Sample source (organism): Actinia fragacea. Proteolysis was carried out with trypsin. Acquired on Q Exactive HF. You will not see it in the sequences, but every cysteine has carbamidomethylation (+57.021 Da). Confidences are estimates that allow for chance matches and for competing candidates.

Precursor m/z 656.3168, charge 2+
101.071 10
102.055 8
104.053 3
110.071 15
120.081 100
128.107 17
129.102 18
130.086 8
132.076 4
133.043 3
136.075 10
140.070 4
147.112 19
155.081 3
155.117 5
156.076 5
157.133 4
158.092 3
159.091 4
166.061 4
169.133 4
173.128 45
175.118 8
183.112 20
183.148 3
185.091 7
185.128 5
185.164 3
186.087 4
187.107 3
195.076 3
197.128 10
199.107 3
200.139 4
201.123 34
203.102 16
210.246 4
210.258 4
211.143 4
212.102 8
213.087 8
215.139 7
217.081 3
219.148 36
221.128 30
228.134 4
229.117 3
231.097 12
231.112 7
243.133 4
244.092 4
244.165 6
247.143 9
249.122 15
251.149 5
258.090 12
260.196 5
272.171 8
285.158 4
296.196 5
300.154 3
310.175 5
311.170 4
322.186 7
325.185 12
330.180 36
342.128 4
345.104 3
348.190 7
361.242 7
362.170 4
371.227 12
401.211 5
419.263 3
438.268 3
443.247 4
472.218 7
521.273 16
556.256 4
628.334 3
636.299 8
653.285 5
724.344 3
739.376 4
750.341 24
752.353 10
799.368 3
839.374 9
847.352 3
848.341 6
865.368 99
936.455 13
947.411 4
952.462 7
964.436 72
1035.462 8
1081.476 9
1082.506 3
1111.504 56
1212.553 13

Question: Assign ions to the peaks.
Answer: y(1) +K at 147.11; y(2) +L at 260.20; y(3) +T at 361.24; y(4) +C at 521.27; y(5) +D at 636.30; y(6) +N at 750.34; y(7) +D at 865.37; y(8) +V at 964.44; y(9) +F at 1111.50; y(9)^2+ at 556.26; y(10) +T at 1212.55; b(2) +VT at 201.12; b(3) +F at 348.19; y(1)-H2O at 129.10; y(1)-NH3 at 130.09; y(7)-H2O at 847.35; y(7)-NH3 at 848.34; y(8)-NH3 at 947.41; b(2)-H2O at 183.11; b(3)-H2O at 330.18; a(2) at 173.13; int TL-H2O at 197.13; int TL at 215.14; int FV-CO at 219.15; int TF-CO at 221.13; int TF-H2O at 231.11; int FV at 247.14; int TF at 249.12; int DND at 345.10; int FVD at 362.17; imm. F at 120.08; imm. C(cam) at 133.04

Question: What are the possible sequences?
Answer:
- VTFVDNDCTLK: very strong, 99%